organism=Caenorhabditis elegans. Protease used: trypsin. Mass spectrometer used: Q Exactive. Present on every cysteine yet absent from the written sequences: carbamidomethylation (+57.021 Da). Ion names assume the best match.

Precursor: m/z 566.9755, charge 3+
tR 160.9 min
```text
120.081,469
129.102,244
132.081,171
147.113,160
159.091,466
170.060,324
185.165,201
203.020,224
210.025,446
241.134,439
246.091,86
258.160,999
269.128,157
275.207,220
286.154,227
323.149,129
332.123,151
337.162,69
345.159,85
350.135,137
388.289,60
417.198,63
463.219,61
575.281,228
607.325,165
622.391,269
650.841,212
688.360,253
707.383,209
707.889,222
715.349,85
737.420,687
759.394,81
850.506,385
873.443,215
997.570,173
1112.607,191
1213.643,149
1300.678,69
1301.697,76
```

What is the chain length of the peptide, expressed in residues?
Its length is 14 residues.

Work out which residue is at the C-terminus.
That is lysine (K).

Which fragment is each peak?
147.113: y1 +K
275.207: y2 +K
388.289: y3 +I
622.391: y5 +SF
737.420: y6 +D
850.506: y7 +I
997.570: y8 +F
1112.607: y9 +D
1213.643: y10 +T
607.325: y10^2+
1300.678: y11 +S
650.841: y11^2+
707.383: y12^2+ +L
286.154: b2 +WV
129.102: y1-H2O
258.160: a2
332.123: internal-DSF-H2O
350.135: internal-DSF
417.198: internal-LSTD
463.219: internal-FIDS
120.081: immonium F
159.091: immonium W
707.889: y12^2+ M+1

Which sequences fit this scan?
WVLSTDFIDSFIKK - very high, 99%
Likely co-fragmented peptide: MNVLADALNAINNAEK/3 at m/z 567.63, with b2 246.091, b3 345.159, y5 575.281, y6 688.360, y7 759.394, y8 873.443